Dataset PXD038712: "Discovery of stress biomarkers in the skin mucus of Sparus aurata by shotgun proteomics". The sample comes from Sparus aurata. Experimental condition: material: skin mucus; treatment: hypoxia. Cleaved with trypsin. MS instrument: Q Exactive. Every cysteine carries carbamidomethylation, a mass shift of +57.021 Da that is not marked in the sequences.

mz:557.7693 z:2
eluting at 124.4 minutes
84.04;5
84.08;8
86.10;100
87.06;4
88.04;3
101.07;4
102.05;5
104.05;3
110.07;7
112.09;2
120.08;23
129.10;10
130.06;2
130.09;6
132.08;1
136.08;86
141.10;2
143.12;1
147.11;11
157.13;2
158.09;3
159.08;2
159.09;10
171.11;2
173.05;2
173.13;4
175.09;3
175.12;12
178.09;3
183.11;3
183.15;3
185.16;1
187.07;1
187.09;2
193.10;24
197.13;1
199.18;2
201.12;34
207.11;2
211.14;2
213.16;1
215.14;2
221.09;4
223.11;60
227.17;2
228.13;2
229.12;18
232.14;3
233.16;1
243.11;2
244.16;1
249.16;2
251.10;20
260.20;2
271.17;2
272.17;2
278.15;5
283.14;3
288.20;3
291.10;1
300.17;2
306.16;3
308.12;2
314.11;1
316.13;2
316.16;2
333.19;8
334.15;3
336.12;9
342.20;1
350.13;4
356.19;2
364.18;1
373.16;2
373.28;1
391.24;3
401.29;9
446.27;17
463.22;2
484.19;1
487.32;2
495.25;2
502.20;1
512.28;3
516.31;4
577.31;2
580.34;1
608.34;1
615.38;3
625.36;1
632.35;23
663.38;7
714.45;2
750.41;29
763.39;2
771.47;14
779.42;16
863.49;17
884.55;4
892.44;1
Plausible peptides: {"DGYFWITGR": "99%"}
Molecular formula: C53H71N13O14; Calculated monoisotopic mass: 1113.5243 Da; Precursor mass error: -0.3 ppm; Matched intensity: 49%; Bonds covered: 7 of 8; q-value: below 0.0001; Organism: Sparus aurata
Assignments:
L/I immonium: 86.10
Y immonium: 136.08
int. GY-CO: 193.10
y5: 632.35
F immonium: 120.08
y4: 446.27
y6: 779.42
y1: 175.12
W immonium: 159.09
b3: 336.12
y3: 333.19
int. GY: 221.09
y2: 232.14
a1: 88.04
int. FW: 334.15
int. FW-CO: 306.16
y1-NH3: 158.09
a3: 308.12
y3-NH3: 316.16
int. WI-CO: 272.17
R-NH3 immonium: 112.09
int. TG: 159.08
int. WI: 300.17
int. IT: 215.14
b2: 173.05
int. IT-H2O: 197.13
Probable second peptide in the scan: SYISFDILR/2 at m/z 557.30, with b2 251.10, y2 288.20, b3 364.18, y3 401.29, y4 516.31, y5 663.38, y6 750.41, y7 863.49